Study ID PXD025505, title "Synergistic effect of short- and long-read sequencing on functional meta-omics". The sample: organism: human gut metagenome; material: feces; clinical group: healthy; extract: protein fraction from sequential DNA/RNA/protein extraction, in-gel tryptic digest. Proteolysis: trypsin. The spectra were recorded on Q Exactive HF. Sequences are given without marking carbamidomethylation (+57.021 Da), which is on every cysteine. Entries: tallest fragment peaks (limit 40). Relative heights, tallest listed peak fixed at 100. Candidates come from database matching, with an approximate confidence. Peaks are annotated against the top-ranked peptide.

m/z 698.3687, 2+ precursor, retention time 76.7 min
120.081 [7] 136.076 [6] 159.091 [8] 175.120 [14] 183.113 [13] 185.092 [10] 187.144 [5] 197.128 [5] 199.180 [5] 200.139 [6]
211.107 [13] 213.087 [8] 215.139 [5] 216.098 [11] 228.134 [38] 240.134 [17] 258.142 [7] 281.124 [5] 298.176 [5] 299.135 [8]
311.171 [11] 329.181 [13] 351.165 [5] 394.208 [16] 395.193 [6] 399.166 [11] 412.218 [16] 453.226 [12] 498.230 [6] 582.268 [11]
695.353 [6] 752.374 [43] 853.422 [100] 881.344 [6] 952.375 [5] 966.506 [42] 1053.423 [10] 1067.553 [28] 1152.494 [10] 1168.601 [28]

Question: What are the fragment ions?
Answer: 175.120 (y1), 453.226 (y3), 582.268 (y4), 695.353 (y5), 752.374 (y6), 853.422 (y7), 966.506 (y8), 1067.553 (y9), 1168.601 (y10), 228.134 (b2), 329.181 (b3), 211.107 (b2-NH3), 311.171 (b3-H2O), 412.218 (b4-H2O), 200.139 (a2), 187.144 (TI-CO internal), 197.128 (TI-H2O internal), 215.139 (TI internal), 216.098 (NT internal), 120.081 (immonium F)

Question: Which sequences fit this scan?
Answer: LNTTITGLEMFR
Conf.: firm, 99%

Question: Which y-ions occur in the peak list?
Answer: y1, y3, y4, y5, y6, y7, y8, y9 and y10.

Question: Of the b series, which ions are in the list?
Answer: b2 and b3.

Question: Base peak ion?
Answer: The annotation at m/z 853.422 is y7, which stands for the last 7 residues (TGLEMFR), charge 1+.